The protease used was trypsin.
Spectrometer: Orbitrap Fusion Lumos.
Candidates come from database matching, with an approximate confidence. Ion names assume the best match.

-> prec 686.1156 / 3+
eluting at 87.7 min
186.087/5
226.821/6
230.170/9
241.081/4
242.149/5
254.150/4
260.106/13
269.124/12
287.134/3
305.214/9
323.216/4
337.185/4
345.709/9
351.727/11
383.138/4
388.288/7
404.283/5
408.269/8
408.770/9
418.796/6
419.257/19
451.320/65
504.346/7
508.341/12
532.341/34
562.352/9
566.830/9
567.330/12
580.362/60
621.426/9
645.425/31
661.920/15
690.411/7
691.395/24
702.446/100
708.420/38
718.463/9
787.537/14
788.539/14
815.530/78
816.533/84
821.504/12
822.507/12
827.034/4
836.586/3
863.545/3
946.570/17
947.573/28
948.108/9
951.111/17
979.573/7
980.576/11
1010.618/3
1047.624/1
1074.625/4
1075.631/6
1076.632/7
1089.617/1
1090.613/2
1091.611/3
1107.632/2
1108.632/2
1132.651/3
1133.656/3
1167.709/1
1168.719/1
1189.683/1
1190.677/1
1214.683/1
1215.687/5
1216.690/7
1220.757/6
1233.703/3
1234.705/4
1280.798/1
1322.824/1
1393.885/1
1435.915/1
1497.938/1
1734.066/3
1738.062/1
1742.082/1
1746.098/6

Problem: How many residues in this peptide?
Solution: It has 10 residues.

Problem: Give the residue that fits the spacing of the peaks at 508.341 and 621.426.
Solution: Peak-to-peak difference 113.085; matches leucine or isoleucine (L/I), residue mass 113.084.

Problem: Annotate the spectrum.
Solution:
- 305.21: tag ion
- 404.28: b1
- 418.80: b2(2+)
- 451.32: y1
- 508.34: y2
- 562.35: y7(2+)
- 621.43: y3
- 661.92: b6(2+)
- 718.46: b7(2+)
- 827.03: y9(2+)
- 836.59: b2
- 863.55: y5
- 1010.62: y6
- 1220.76: y8
- 1322.82: b6
- 1435.92: b7

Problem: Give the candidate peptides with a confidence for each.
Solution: [TMTpro]-VK[TMTpro]PLFELLGK[TMTpro]
Assignment confidence: firm
Further peaks fit a co-eluting peptide: [TMTpro]-NLLGLMQGTLQEK[TMTpro] (3+, m/z 685.07): b2 532.34, y2 580.36, b3 645.43, b4 702.45, y3 708.42, b5 815.53, y4 821.50, b6 946.57, y6 979.57, b7 1074.63, y7 1107.63